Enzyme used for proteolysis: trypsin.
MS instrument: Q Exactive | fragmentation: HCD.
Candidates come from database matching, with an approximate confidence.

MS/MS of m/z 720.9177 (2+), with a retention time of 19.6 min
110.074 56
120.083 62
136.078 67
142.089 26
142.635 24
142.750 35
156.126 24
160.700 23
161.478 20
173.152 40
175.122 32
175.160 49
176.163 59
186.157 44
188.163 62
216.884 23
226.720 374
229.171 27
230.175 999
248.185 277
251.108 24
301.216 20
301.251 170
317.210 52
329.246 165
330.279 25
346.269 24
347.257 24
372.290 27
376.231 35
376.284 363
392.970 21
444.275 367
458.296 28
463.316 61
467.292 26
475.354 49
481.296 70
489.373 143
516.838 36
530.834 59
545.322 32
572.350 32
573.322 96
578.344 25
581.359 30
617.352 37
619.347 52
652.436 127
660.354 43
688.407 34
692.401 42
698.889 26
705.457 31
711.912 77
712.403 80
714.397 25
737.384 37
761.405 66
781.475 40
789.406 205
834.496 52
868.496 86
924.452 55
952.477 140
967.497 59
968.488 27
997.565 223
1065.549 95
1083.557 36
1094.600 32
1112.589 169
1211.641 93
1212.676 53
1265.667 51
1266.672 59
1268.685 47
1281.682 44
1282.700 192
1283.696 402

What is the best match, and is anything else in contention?
#1 [TMT6plex]-VDESEYLK[TMT6plex] (confidence 99%)

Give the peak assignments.
Y immonium 136.08, intact tag 230.18, a1 301.25, b1 329.25, y1 376.28, b2 444.28, y2 489.37, a3 545.32, b3 573.32, y3 652.44, b4 660.35, precursor-H2O²⁺ 711.91, precursor-NH3²⁺ 712.40, a5 761.41, y4 781.48, b5 789.41, b6 952.48, y6 997.57, b7 1065.55, y7-H2O 1094.60, y7 1112.59

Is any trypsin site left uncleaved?
None.

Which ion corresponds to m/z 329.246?
The m/z 329.246 peak is b1, meaning the first residue (V), charge 1+.

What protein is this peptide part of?
Chorismate mutase 3, chloroplastic (CM3, Q9C544), residues 63 to 70 (not unique: other genes encoding it, 1).